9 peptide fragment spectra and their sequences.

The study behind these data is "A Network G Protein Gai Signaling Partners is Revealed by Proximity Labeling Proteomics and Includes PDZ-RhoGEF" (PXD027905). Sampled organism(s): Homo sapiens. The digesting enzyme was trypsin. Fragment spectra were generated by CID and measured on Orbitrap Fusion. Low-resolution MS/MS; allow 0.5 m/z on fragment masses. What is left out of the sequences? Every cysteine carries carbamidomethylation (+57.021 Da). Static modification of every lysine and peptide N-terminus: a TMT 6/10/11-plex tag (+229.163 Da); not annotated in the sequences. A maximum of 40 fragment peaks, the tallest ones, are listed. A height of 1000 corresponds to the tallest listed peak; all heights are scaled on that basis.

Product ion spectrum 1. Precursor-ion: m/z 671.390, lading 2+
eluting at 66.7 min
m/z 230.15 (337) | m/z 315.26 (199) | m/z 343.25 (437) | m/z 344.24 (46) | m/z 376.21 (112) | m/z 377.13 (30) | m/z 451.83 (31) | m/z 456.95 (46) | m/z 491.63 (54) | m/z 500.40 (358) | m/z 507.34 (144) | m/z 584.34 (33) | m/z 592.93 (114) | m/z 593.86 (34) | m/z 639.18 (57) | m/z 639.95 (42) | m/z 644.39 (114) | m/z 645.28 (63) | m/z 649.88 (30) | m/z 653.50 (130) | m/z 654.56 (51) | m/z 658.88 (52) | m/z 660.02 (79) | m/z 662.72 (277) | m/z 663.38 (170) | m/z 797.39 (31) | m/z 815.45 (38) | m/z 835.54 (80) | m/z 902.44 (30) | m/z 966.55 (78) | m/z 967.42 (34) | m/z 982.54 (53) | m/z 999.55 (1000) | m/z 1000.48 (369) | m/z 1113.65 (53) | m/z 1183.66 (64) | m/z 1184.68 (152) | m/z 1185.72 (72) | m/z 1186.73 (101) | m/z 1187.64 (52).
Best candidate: LPSGNHMK
Confidence: very strong
Next best: none found
Theoretical neutral mass: 1340.7640 Da | Protein match: Cell surface glycoprotein MUC18 (MCAM, P43121)
Peak assignments: a1 = 315.26; b1 = 343.25; y1 = 376.21; y1+i = 377.13; y6^2 = 451.83; y7^2 = 500.40; y2 = 507.34; b4 = 584.34; y3 = 644.39; y3+i = 645.28; prec-18^2 = 662.72; y5-18 = 797.39; y5 = 815.45; b6 = 835.54; y6 = 902.44; b7 = 966.55; b7+i = 967.42; y7-17 = 982.54; y7 = 999.55; y7+i = 1000.48

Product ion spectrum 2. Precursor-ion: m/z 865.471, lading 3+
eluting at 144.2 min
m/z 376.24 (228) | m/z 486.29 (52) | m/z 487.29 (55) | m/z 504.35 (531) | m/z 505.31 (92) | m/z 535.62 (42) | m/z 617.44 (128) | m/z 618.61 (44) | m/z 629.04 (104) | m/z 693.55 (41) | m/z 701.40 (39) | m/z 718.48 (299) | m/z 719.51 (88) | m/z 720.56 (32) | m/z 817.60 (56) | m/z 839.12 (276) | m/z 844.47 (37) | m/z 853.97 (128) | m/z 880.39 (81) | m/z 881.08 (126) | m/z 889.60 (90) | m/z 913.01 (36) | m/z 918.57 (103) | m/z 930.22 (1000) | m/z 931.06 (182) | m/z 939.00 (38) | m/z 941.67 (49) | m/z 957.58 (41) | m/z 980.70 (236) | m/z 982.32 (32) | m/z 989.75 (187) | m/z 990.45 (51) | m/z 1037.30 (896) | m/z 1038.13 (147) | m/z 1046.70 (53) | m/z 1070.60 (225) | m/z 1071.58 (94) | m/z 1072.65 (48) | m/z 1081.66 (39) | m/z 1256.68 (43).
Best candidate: APGMEELIWEQYTVTLQK
Confidence: very strong
Next best: none found
Theoretical neutral mass: 2593.3868 Da | Protein match: Tight junction protein 2 (TJP2, Q9UDY2)
Peak assignments: y1 = 376.24; y2-18 = 486.29; y2-17 = 487.29; y2 = 504.35; y2+i = 505.31; y3 = 617.44; y3+i = 618.61; b9^2 = 629.04; b10^2 = 693.55; y4-17 = 701.40; y4 = 718.48; y4+i = 719.51; y5 = 817.60; b12^2 = 839.12; b6 = 844.47; b13-18^2 = 880.39; b13^2 = 889.60; y6 = 918.57; b14-18^2 = 930.22; b14^2 = 939.00; b7 = 957.58; b15-18^2 = 980.70; b15^2 = 989.75; b16-18^2 = 1037.30; b8 or y15^2 = 1070.60; y7 = 1081.66; b9 = 1256.68

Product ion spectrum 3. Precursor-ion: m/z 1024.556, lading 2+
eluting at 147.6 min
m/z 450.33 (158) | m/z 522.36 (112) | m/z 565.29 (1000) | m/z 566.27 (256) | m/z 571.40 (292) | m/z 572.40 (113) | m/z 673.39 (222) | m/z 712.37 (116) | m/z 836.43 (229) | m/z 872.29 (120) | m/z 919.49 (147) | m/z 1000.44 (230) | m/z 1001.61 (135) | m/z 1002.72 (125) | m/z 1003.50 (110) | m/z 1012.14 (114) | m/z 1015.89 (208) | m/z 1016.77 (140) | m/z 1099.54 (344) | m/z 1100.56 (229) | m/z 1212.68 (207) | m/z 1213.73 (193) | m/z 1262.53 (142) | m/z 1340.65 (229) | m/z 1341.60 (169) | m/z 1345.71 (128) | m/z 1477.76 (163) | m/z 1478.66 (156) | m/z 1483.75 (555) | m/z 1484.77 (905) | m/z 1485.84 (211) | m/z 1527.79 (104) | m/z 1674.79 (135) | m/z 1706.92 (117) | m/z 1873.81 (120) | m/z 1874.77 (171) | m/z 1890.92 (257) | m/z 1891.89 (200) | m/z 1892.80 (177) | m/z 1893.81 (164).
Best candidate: IIDTAGLSEAVGLLMCR
Confidence: strong
Next best: none found
Theoretical neutral mass: 2047.1009 Da | Protein match: E3 ubiquitin-protein ligase TRIM32 (TRIM32, Q13049)
Peak assignments: b3 = 571.40; b3+i = 572.40; y8 = 919.49; b8 = 1000.44; b8+i = 1001.61; prec-18^2 = 1015.89; y14 = 1477.76; y14+i = 1478.66; b16 = 1873.81; b16+i = 1874.77

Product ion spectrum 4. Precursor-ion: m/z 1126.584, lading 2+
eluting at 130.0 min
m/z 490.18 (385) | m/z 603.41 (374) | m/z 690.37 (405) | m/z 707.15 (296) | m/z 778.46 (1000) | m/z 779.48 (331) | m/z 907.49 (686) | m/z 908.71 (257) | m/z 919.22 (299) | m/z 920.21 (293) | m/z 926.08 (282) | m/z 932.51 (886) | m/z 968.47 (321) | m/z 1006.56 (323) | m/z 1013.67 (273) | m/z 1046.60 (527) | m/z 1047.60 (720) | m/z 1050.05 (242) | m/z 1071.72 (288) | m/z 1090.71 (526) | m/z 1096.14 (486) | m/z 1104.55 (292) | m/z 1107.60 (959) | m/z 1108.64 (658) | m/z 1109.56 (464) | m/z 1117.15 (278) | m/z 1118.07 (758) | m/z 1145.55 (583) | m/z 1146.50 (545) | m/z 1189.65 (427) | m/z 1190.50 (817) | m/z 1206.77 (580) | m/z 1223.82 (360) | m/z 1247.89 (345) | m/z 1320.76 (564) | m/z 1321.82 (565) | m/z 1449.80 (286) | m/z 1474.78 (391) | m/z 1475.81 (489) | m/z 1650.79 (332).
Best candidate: MELSLENVTVEGNACK
Confidence: very strong
Next best: none found
Theoretical neutral mass: 2251.1594 Da | Protein match: Telomere-associated protein RIF1 (RIF1, Q5UIP0)
Peak assignments: b2 = 490.18; b3 = 603.41; b4 = 690.37; y5 = 778.46; y5+i = 779.48; y6 = 907.49; b6 = 932.51; y7 = 1006.56; b7 = 1046.60; y8 = 1107.60; y8+i = 1108.64; b8 = 1145.55; y9 = 1206.77; y10 = 1320.76; y10+i = 1321.82; y11 = 1449.80; b11 = 1474.78

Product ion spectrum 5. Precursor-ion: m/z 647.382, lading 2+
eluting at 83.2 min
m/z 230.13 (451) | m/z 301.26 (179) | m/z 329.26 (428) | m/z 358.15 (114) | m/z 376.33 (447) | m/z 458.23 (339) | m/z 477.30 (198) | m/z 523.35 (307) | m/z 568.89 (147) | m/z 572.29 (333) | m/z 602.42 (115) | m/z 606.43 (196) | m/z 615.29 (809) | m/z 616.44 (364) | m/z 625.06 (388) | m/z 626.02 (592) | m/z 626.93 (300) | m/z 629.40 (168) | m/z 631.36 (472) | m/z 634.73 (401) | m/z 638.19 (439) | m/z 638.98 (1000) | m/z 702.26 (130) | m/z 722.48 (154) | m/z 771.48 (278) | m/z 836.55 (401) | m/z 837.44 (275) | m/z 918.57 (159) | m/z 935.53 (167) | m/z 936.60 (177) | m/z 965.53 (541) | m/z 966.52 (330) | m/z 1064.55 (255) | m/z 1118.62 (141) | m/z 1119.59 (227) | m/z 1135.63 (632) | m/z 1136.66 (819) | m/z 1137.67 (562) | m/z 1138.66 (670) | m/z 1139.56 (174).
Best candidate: VENAQFK
Confidence: strong
Next best: none found
Theoretical neutral mass: 1292.7494 Da | Protein match: Protein TASOR (TASOR, Q9UK61)
Peak assignments: a1 = 301.26; b1 = 329.26; y1 = 376.33; b2 = 458.23; y2 = 523.35; b3 = 572.29; prec-18^2 = 638.19; y4 = 722.48; b5 = 771.48; y5 = 836.55; y5+i = 837.44; b6 = 918.57; y6 = 965.53; y6+i = 966.52

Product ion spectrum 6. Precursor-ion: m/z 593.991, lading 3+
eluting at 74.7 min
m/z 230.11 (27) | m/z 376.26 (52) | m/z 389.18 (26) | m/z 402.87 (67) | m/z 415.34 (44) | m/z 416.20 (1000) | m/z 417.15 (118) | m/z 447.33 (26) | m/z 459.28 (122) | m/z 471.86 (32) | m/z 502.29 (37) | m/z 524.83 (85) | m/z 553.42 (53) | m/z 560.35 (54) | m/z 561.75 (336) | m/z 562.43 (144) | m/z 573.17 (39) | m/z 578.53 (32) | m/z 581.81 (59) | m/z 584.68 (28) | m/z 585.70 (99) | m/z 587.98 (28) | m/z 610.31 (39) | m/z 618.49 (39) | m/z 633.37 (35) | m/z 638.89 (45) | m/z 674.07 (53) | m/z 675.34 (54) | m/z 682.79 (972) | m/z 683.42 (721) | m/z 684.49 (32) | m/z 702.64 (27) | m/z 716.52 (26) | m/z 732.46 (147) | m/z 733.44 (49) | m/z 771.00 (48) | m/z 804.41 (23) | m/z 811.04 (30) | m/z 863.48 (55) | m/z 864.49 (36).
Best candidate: ADPGPHLMGGGGGAK
Confidence: very strong
Next best: none found
Theoretical neutral mass: 1778.9503 Da | Protein match: Signal-induced proliferation-associated 1-like protein 3 (SIPA1L3, O60292)
Peak assignments: y1 = 376.26; b2 = 416.20; b2+i = 417.15; y2 = 447.33; b7^2 = 459.28; b8^2 = 524.83; y4 = 561.75; b10^2 = 581.81; b11^2 = 610.31; y5 = 618.49; b12^2 = 638.89; y6 = 675.34; y13^2 = 682.79; y7 = 732.46; y7+i = 733.44; b6 = 804.41; y8 = 863.48; y8+i = 864.49

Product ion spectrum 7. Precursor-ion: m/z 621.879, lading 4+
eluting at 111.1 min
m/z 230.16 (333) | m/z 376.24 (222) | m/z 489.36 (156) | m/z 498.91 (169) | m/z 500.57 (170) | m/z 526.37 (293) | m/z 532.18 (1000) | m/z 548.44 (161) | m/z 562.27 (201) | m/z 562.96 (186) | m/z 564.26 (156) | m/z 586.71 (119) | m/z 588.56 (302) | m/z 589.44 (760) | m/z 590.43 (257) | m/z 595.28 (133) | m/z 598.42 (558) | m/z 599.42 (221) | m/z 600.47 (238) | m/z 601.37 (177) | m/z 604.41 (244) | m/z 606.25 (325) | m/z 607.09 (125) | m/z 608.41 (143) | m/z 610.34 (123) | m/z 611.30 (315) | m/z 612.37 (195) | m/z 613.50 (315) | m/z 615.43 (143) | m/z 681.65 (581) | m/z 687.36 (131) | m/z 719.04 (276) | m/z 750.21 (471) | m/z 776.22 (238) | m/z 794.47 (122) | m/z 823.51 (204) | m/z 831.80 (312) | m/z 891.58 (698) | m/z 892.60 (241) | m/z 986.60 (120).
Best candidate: TPVAPQYHLKPSAFLK
Confidence: very strong
Next best: none found
Theoretical neutral mass: 2483.4873 Da | Protein match: NHS-like protein 1 (NHSL1, Q5SYE7)
Peak assignments: y1 = 376.24; y2 = 489.36; y9^3 = 500.57; b10^3 = 532.18; b8^2 = 562.27; b4 = 598.42; b4+i = 599.42; y8^2 = 681.65; y15^3 = 719.04; y9^2 = 750.21; y5 = 794.47; b6 = 823.51; y10^2 = 831.80; y6 = 891.58; y6+i = 892.60; b7 = 986.60

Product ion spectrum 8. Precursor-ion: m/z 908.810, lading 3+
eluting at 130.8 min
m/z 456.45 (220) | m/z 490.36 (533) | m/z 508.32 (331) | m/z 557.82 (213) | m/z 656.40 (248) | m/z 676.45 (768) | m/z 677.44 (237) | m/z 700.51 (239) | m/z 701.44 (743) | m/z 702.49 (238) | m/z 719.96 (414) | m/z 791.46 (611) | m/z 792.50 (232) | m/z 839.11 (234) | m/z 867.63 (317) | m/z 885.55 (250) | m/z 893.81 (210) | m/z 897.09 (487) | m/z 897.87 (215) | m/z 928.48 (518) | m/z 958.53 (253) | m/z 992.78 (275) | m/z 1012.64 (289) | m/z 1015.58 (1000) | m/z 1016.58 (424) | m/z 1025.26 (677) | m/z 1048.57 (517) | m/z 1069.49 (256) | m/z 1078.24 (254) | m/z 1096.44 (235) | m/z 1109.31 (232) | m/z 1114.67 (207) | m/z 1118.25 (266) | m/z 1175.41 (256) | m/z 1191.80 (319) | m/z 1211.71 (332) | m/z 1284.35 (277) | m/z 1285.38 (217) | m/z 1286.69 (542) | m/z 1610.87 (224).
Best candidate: LIMNPSYYNLGDVSHDSVNK
Confidence: very strong
Next best: none found
Theoretical neutral mass: 2723.3994 Da | Protein match: Activating signal cointegrator 1 complex subunit 3 (ASCC3, Q8N3C0)
Peak assignments: b2 = 456.45; y2 = 490.36; y7^2 = 508.32; y8^2 = 557.82; y4 = 676.45; y4+i = 677.44; y11^2 = 700.51; b4 = 701.44; b4+i = 702.49; b10^2 = 719.96; y5 = 791.46; y5+i = 792.50; y13^2 = 839.11; b6 = 885.55; y6 = 928.48; b15-18^2 = 958.53; y16^2 = 1012.64; y7 = 1015.58; y7+i = 1016.58; b16^2 = 1025.26; b7 = 1048.57; y17^2 = 1069.49; b18-18^2 = 1109.31; y8 = 1114.67; b18^2 = 1118.25; b19^2 = 1175.41; y19^2 = 1191.80; b8 = 1211.71; y10 = 1286.69; b12 = 1610.87

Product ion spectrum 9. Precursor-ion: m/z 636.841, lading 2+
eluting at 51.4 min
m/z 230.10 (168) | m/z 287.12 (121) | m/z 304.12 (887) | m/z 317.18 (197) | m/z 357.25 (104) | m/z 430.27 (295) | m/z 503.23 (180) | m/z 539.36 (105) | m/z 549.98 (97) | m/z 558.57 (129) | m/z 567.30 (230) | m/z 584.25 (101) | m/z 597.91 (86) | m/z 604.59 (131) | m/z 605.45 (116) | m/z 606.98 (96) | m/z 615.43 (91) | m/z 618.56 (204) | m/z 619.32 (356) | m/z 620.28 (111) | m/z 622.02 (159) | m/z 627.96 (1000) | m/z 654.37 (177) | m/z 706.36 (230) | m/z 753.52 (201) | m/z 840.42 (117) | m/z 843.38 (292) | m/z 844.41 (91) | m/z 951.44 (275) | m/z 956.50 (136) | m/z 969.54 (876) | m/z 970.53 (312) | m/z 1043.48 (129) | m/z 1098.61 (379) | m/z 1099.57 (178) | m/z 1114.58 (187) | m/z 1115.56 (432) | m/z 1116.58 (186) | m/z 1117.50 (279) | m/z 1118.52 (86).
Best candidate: SLHSVSEER
Confidence: very strong
Next best: none found
Theoretical neutral mass: 1271.6673 Da | Protein match: Protein ELYS (AHCTF1, Q8WYP5)
Peak assignments: y2-17 = 287.12; y2 = 304.12; b1 = 317.18; b2 = 430.27; y4-17 = 503.23; a3 = 539.36; b8^2 = 549.98; b3 = 567.30; y5 = 619.32; y5+i = 620.28; prec-18^2 = 627.96; b4 = 654.37; y6 = 706.36; b5 = 753.52; b6 = 840.42; y7 = 843.38; y7+i = 844.41; b7-18 = 951.44; y8 = 956.50; b7 = 969.54; b7+i = 970.53; b8 = 1098.61; b8+i = 1099.57